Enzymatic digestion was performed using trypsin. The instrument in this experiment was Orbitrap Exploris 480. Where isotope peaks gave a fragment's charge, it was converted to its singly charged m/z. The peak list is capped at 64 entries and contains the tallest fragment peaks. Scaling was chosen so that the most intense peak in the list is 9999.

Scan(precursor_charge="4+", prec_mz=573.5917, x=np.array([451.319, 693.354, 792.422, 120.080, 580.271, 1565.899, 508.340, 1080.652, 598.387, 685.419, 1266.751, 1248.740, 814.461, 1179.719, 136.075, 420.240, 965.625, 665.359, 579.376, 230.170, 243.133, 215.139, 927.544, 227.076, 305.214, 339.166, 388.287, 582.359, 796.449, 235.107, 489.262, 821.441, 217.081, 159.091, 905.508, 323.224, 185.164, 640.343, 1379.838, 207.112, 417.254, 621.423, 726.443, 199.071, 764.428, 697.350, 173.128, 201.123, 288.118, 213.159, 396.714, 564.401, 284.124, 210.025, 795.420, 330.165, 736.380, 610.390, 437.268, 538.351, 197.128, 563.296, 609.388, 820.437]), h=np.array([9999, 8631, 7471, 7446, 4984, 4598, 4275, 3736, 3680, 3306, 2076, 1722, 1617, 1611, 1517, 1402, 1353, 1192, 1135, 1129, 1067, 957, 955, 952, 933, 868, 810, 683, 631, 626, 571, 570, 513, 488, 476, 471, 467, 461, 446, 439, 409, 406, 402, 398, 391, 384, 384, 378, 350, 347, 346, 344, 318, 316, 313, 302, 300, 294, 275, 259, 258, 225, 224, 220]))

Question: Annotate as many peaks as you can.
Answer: 451.319 = y1, 508.340 = y2, 579.376 = y3, 726.443 = y4, 420.240 = b1, 965.625 = b3, 1080.652 = b4, 1179.719 = b5, 1266.751 = b6, 1379.838 = b7, 1565.899 = b9, 927.544 = y12-H2O++, 1248.740 = b6-H2O, 173.128 = internal-SL-CO, 201.123 = internal-SL, 120.080 = imm. F, 305.214 = cleaved tag

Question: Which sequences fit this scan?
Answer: [+304.2071]-DLK[+304.2071]DVSLADFAGK[+304.2071]
Posterior probability: 0.99

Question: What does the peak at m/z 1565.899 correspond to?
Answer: What appears at m/z 1565.899 is b9, namely the first 9 residues (DLKDVSLAD), charge 1+.

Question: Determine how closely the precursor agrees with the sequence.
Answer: The error is +1.0 ppm, given a calculated m/z of 573.5911.

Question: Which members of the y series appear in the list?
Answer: y1, y2, y3 and y4.